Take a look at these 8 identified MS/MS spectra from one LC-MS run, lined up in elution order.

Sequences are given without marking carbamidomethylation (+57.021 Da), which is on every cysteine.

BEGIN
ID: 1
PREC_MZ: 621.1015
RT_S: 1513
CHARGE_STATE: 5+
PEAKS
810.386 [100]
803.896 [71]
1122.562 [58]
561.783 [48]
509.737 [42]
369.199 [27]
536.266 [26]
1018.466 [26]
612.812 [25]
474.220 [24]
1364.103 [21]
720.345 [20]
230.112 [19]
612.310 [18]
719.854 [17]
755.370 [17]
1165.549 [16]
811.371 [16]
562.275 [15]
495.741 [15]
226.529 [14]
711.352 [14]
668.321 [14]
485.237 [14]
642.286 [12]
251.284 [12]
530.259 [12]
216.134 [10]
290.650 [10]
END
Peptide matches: {"SLEPAENVHGAGGGAFPASQTPSKPASADGHR picked at isotope +1": "90%"}
Intensity explained: 63%
From protein: Proto-oncogene tyrosine-protein kinase Src (SRC, P12931)
Residues: 17-48
Precursor neutral mass: 3100.471 Da (M+1 peak)
Assigned peaks: y8+ at 810.386 | y16++ at 803.896 | y11+ at 1122.562 | y11++ at 561.783 | y3+ at 369.199 | y16+++ at 536.266 | y12++ iso1 at 612.812 | int. QT at 230.112 | y12++ at 612.310 | y14++ at 719.854 | y15++ at 755.370 | int. PASQT at 485.237 | y6+ at 642.286 | int. SK at 216.134

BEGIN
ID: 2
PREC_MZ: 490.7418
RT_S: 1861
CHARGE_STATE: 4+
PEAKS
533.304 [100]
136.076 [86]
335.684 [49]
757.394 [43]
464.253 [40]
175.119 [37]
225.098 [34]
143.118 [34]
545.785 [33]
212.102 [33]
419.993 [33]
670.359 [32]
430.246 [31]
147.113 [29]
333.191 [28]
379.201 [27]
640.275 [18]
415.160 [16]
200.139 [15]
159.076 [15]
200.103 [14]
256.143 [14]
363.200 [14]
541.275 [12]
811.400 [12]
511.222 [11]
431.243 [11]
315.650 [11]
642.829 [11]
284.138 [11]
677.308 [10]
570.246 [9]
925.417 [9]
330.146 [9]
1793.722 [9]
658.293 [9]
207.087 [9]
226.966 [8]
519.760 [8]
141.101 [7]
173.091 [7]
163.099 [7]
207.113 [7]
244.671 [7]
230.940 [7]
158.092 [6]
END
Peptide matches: {"AQSHSFPNYGLSHGLTSR picked at isotope +1": "90%"}
Intensity explained: 59%
From protein: Haloacid dehalogenase-like hydrolase domain-containing protein 3 (HDHD3, Q9BSH5)
Residues: 55-72
Precursor neutral mass: 1958.938 Da (M+1 peak)
Assigned peaks: y5+ at 533.304 | Y immonium at 136.076 | y6++ at 335.684 | y7+ at 757.394 | y9++ at 464.253 | y1+ at 175.119 | int. SH at 225.098 | y10++ at 545.785 | int. PN at 212.102 | y6+ at 670.359 | y7++ at 379.201 | b2+ at 200.103 | y3+ at 363.200 | b5+ at 511.222 | b6+ at 658.293 | int. SH-H2O at 207.087 | y1-NH3+ at 158.092

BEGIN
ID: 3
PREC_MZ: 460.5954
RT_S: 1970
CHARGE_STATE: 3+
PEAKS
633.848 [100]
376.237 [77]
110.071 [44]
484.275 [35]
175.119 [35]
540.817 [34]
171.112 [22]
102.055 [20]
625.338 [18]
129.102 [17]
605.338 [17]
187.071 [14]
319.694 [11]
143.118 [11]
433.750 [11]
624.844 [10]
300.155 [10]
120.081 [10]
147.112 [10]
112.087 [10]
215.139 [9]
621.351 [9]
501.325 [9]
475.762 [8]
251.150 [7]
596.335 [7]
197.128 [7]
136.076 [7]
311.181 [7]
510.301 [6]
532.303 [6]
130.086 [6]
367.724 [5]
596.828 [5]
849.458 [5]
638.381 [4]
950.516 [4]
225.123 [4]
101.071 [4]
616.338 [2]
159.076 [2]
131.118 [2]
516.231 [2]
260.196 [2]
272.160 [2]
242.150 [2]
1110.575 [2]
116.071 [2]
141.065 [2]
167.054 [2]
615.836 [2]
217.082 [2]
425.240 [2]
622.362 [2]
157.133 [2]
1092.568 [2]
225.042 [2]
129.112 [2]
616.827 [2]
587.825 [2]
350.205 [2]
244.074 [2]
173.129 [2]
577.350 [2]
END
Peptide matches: {"LGELTDLHGLRR": "99%"}
Intensity explained: 84%
From protein: Protein unc-13 homolog D (UNC13D, Q70J99)
Residues: 217-228
Precursor neutral mass: 1378.764 Da
Assigned peaks: y11++ at 633.848 | y6++ at 376.237 | H immonium at 110.071 | y8++ at 484.275 | y1+ at 175.119 | y9++ at 540.817 | b2+ at 171.112 | E immonium at 102.055 | y11-NH3++ at 625.338 | y10++ at 605.338 | int. GE at 187.071 | y5++ at 319.694 | a2+ at 143.118 | y7++ at 433.750 | y11-H2O++ at 624.844 | b3+ at 300.155 | R-NH3 immonium at 112.087 | int. LT at 215.139 | y5-NH3+ at 621.351 | y4+ at 501.325 | y8-NH3++ at 475.762 | int. LH at 251.150 | y10-H2O++ at 596.335 | int. LT-H2O at 197.128 | y5-NH3++ at 311.181 | y9-NH3++ at 532.303 | y6-NH3++ at 367.724 | y10-NH3++ at 596.828 | y5+ at 638.381 | y8-NH3+ at 950.516 | int. GE-CO at 159.076 | a3+ at 272.160 | int. TD at 217.082 | y7-NH3++ at 425.240 | R immonium at 129.112

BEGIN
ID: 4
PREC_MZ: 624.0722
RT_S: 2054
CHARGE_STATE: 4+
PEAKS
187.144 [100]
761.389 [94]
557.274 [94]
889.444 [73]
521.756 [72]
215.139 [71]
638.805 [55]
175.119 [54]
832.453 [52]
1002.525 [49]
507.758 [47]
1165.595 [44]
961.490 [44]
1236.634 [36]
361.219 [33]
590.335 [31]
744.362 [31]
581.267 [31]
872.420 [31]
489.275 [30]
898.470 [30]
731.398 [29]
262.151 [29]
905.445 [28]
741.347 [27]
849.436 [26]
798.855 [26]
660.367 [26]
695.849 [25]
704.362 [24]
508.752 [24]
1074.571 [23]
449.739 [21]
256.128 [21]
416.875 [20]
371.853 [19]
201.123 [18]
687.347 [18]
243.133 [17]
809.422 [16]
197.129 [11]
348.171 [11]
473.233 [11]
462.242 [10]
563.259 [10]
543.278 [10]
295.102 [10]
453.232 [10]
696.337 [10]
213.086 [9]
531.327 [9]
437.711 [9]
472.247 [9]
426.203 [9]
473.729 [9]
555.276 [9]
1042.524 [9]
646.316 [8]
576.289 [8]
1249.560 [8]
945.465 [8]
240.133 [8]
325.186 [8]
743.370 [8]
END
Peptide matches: {"LTPASSTHPNLHAYLQGNTQVSR picked at isotope +1": "90%"}
Intensity explained: 48%
From protein: Exopolyphosphatase PRUNE1 (PRUNE1, Q86TP1)
Residues: 326-348
Precursor neutral mass: 2492.260 Da (M+1 peak)
Assigned peaks: a2+ at 187.144 | y7+ at 761.389 | y8+ at 889.444 | b2+ at 215.139 | y1+ at 175.119 | y9+ at 1002.525 | y10+ at 1165.595 | y11+ at 1236.634 | y3+ at 361.219 | y7-NH3+ at 744.362 | int. PASSTH at 581.267 | y8-NH3+ at 872.420 | y4+ at 489.275 | y2+ at 262.151 | y15++ at 849.436 | y6+ at 704.362 | int. PAS at 256.128 | y12++ at 687.347 | b2-H2O+ at 197.129 | int. HPNL at 462.242 | y4-NH3+ at 472.247 | int. PNL at 325.186 | y7-H2O+ at 743.370

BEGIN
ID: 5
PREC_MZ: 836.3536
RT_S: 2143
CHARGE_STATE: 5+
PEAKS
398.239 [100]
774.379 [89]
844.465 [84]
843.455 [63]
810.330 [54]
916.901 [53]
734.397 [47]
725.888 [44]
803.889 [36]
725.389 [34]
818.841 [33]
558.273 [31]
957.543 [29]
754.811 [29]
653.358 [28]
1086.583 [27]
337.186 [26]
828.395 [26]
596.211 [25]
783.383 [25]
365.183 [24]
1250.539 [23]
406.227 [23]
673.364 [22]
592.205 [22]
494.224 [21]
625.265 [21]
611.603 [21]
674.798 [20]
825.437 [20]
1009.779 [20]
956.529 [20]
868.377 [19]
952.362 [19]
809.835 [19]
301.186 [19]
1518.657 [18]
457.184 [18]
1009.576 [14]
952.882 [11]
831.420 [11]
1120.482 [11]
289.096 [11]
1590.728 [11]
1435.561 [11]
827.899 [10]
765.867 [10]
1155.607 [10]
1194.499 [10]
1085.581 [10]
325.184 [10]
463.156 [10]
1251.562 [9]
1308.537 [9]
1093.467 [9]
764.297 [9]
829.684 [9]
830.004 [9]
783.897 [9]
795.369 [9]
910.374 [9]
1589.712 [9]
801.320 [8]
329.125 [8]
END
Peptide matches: {"YNSCAPACQVTCQHPEPLACPVQCVEGCHAHCPPGK picked at isotope +1": "85%"}
Intensity explained: 37%
From protein: von Willebrand factor (VWF, P04275)
Residues: 1146-1181
Precursor neutral mass: 4176.732 Da (M+1 peak)
Assigned peaks: y4+ at 398.239 | y14-NH3++ at 810.330 | y16++ at 916.901 | y14++ at 818.841 | y5+ at 558.273 | y13++ at 754.811 | b5+ at 596.211 | y22++ at 1250.539 | y11++ at 625.265 | y16+++ at 611.603 | y12++ at 674.798 | y15++ at 868.377 | b16++ at 952.362 | y14-H2O++ at 809.835 | y3+ at 301.186 | int. PACQ at 457.184 | y10+ at 1120.482 | y31+++ at 1194.499 | int. PVQ at 325.184 | b7+ at 764.297 | int. CAP at 329.125

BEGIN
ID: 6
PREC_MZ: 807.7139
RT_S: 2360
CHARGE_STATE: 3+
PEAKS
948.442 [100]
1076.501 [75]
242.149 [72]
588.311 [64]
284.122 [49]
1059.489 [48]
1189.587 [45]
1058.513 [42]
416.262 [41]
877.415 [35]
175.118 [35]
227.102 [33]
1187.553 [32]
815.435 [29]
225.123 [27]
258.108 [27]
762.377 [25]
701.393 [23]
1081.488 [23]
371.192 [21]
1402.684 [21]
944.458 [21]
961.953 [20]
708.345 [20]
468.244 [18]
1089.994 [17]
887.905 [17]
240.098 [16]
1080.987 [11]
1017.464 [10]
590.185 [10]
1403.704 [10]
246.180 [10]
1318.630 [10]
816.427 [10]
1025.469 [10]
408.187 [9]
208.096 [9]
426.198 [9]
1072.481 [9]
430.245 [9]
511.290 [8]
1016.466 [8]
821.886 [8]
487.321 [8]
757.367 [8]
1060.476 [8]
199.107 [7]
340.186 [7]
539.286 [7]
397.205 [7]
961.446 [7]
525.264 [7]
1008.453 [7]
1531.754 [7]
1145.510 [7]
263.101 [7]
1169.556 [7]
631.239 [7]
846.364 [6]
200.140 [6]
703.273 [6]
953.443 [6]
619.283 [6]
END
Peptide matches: {"LQEQFDEQSKENENIGDQLR picked at isotope +1": "90%"}
Intensity explained: 47%
From protein: Golgin subfamily B member 1 (GOLGB1, Q14789)
Residues: 1215-1234
Precursor neutral mass: 2420.120 Da (M+1 peak)
Assigned peaks: b2+ at 242.149 | y5+ at 588.311 | y9+ at 1058.513 | y3+ at 416.262 | y1+ at 175.118 | y10+ at 1187.553 | y7+ at 815.435 | b2-NH3+ at 225.123 | int. QE at 258.108 | y6+ at 701.393 | y18-NH3++ at 1081.488 | b3+ at 371.192 | y12+ at 1402.684 | y16++ iso1 at 961.953 | y18++ at 1089.994 | y15++ at 887.905 | int. QE-H2O at 240.098 | y18-H2O++ at 1080.987 | y17++ at 1025.469 | y17-H2O++ at 1016.466 | y14-NH3++ at 821.886 | y13-NH3++ at 757.367 | y16++ at 961.446 | y19-NH3++ at 1145.510 | int. FD at 263.101 | y10-H2O+ at 1169.556
Looks chimeric with: AAGPELQADCDQIVK/2 at m/z 807.89, with y2+ at 246.180 | b5+ at 426.198 | y4+ at 487.321 | y6+ at 762.377 | y8+ at 948.442 | y9+ at 1076.501 | y10+ at 1189.587 | y11+ at 1318.630

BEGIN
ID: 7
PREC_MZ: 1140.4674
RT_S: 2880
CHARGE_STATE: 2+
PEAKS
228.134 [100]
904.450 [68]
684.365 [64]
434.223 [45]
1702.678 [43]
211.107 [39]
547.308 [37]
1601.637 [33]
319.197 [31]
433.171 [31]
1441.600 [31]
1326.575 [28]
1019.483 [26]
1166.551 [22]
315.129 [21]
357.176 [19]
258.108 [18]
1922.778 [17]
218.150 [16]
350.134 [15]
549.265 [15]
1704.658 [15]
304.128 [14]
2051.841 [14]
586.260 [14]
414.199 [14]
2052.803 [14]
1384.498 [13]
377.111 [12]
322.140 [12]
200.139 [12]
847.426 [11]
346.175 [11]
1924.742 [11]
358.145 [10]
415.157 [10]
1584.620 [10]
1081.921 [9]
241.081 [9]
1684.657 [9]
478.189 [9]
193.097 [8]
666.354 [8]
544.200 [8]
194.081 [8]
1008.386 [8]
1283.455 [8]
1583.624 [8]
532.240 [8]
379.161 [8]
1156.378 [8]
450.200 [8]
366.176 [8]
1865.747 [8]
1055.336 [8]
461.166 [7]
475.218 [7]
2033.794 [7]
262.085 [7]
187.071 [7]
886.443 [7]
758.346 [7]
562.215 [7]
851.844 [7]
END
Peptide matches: {"VQEGYTCDCFDGYHLDTAK picked at isotope +1": "90%"}
Intensity explained: 76%
From protein: Latent-transforming growth factor beta-binding protein 1 (LTBP1, Q14766)
Residues: 1639-1657
Precursor neutral mass: 2278.920 Da (M+1 peak)
Assigned peaks: b2+ at 228.134 | y8+ at 904.450 | y6+ at 684.365 | y4+ at 434.223 | y14+ at 1702.678 | b2-NH3+ at 211.107 | y5+ at 547.308 | y13+ at 1601.637 | y3+ at 319.197 | y12+ at 1441.600 | y11+ at 1326.575 | y9+ at 1019.483 | y10+ at 1166.551 | int. QEG at 315.129 | b3+ at 357.176 | int. QE at 258.108 | y16+ at 1922.778 | y2+ at 218.150 | int. EGY at 350.134 | int. GYT-H2O at 304.128 | b4+ at 414.199 | int. TCD at 377.111 | int. GYT at 322.140 | a2+ at 200.139 | y7+ at 847.426 | y13-NH3+ at 1584.620 | y18-NH3++ at 1081.921 | y14-H2O+ at 1684.657 | int. QEGY at 478.189 | y6-H2O+ at 666.354 | y13-H2O+ at 1583.624 | int. HLD at 366.176 | y15+ at 1865.747 | y17-H2O+ at 2033.794 | int. TC at 262.085 | int. EG at 187.071 | y8-H2O+ at 886.443 | y14++ at 851.844

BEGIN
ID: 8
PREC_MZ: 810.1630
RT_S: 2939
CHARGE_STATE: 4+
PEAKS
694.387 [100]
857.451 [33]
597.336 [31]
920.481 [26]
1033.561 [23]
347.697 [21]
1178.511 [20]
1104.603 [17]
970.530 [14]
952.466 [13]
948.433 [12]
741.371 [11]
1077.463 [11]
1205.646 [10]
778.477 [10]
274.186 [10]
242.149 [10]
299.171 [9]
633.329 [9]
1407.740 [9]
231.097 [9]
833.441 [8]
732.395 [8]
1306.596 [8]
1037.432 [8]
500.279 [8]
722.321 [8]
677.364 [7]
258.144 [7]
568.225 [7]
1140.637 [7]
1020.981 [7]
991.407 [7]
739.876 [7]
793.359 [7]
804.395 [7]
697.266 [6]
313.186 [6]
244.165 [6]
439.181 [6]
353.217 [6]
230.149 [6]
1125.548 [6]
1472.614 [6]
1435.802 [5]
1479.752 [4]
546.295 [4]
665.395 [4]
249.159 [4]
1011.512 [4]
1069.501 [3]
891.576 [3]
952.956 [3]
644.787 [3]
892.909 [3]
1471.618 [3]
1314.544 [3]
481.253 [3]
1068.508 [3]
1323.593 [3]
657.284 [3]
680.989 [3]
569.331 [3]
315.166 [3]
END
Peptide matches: {"QPTEEEASSKEDSAPSKPVVGIIYPPPEVR picked at isotope +1": "90%"}
Intensity explained: 50%
From protein: Splicing factor 3A subunit 1 (SF3A1, Q15459)
Residues: 21-50
Precursor neutral mass: 3236.623 Da (M+1 peak)
Assigned peaks: y6+ at 694.387 | y7+ at 857.451 | y5+ at 597.336 | y6++ at 347.697 | y8+ at 970.530 | y2+ at 274.186 | y5++ at 299.171 | int. TE at 231.097 | y4+ at 500.279 | y6-NH3+ at 677.364 | int. KE at 258.144 | b5-NH3+ at 568.225 | y10+ at 1140.637 | b6-NH3+ at 697.266 | int. PSK at 313.186 | b4-NH3+ at 439.181 | int. PVVG at 353.217 | int. KE-CO at 230.149 | b22-NH3++ at 1125.548 | b14-NH3+ at 1472.614 | b14-H2O+ at 1471.618 | b12-NH3+ at 1314.544 | b21-H2O++ at 1068.508 | b12-H2O++ at 657.284

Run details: The sample derives from Homo sapiens. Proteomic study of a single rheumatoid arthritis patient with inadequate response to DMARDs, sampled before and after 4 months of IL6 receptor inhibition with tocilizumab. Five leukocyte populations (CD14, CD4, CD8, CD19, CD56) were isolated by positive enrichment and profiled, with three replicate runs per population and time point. Conditions of this sample: clinical group: rheumatoid arthritis; material: CD8+ T cells; treatment: tocilizumab; time: 4 months; method: LC-MS/MS Q Exactive. Digestion: trypsin. Fragmentation used: HCD.